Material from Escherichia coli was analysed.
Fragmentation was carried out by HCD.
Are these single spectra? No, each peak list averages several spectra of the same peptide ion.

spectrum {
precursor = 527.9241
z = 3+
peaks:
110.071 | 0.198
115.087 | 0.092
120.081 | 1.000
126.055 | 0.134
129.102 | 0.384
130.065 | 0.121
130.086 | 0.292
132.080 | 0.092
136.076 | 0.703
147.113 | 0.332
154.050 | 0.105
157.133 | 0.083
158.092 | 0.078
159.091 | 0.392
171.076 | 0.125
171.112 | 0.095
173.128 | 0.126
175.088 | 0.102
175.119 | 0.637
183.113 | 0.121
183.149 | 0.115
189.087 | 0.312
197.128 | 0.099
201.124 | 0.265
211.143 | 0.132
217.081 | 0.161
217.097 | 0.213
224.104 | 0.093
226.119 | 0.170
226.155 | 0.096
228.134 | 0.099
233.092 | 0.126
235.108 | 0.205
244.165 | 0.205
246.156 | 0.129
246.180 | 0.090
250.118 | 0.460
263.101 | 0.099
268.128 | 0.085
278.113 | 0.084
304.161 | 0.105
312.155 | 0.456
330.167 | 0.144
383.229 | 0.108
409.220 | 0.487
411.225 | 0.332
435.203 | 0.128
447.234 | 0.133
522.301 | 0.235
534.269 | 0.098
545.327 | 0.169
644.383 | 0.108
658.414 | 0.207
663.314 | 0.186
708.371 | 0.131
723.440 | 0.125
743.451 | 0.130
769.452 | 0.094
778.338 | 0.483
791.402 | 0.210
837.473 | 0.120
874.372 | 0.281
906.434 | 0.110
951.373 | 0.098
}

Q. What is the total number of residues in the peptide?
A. A total of 13 residues.

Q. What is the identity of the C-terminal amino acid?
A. Arginine, symbol R.

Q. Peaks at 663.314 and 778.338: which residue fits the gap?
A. The gap equals 115.024 and corresponds to aspartate (D), which has a residue mass of 115.027.

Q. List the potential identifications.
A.
1. KGDLLNYDEVMER, 99%

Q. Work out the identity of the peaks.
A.
Imm-Y: 136.076
y1-NH3: 158.092
y1: 175.119
y2: 304.161
y3: 435.203
y4: 534.269
y5: 663.314
y6: 778.338

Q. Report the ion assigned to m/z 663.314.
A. The ion y5 gives the peak at m/z 663.314; it corresponds to the last 5 residues (EVMER), charge 1+.